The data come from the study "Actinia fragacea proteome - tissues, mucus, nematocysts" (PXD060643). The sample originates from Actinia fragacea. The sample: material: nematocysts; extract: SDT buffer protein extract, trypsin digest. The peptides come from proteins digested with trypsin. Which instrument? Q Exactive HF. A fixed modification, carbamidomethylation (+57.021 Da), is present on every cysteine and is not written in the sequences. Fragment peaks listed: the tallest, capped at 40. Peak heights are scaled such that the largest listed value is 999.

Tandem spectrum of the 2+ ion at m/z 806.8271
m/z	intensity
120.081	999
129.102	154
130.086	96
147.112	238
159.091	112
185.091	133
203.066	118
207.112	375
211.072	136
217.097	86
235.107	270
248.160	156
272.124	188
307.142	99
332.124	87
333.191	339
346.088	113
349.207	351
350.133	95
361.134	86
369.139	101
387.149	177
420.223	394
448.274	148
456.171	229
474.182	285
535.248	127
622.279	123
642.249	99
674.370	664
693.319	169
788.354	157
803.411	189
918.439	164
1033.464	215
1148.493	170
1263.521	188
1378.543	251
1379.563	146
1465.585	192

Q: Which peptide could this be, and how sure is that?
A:
* FSDDDDDEPEVTTK - 99%

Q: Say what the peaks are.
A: 120.081: imm(F) | 674.370: y6 | 207.112: a2 | 349.207: y3 | 235.107: b2 | 1378.543: y12 | 147.112: y1 | 1033.464: y9 | 1465.585: y13 | 803.411: y7 | 1263.521: y11 | 1148.493: y10 | 918.439: y8 | 248.160: y2 | 129.102: y1-H2O | 448.274: y4 | 203.066: internal-SD | 346.088: internal-DDD | 130.086: y1-NH3 | 350.133: b3 | 332.124: b3-H2O | 217.097: b2-H2O

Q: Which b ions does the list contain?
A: b2 and b3.

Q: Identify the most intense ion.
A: That peak, m/z 120.081, is imm(F): the immonium ion of phenylalanine.